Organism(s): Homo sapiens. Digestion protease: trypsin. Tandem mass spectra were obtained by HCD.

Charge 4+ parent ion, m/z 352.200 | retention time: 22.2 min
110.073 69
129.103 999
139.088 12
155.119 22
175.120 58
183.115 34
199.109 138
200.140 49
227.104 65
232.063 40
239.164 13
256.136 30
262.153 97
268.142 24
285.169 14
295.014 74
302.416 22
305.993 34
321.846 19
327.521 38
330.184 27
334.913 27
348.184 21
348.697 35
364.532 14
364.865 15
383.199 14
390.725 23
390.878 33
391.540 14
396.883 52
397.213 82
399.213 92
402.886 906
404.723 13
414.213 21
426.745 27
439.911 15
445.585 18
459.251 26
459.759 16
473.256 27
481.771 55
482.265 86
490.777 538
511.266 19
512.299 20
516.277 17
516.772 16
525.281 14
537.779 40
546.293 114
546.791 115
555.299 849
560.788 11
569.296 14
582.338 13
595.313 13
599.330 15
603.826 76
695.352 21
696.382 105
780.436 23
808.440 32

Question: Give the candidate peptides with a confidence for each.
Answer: AKPEQRPSLHSR (confidence 0.99)

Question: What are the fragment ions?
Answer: y10+++ at 402.89; y9++ at 555.30; y8++ at 490.78; int. PE-CO at 199.11; y9-NH3++ at 546.79; y9-H2O++ at 546.29; y6 at 696.38; y2 at 262.15; y3 at 399.21; y8-NH3++ at 482.27; y10++ at 603.83; Imm-H at 110.07; int. PE at 227.10; y1 at 175.12; y8-H2O++ at 481.77; b2 at 200.14; y8+++ at 327.52; y6++ at 348.70; b2-NH3 at 183.12; y7++ at 426.75; y10++++ at 302.42; int. PEQRPS at 695.35; int. EQR at 414.21; y4 at 512.30; int. PEQR at 511.27; y11+++ at 445.59; y5 at 599.33; int. QR at 285.17; y10-NH3++ at 595.31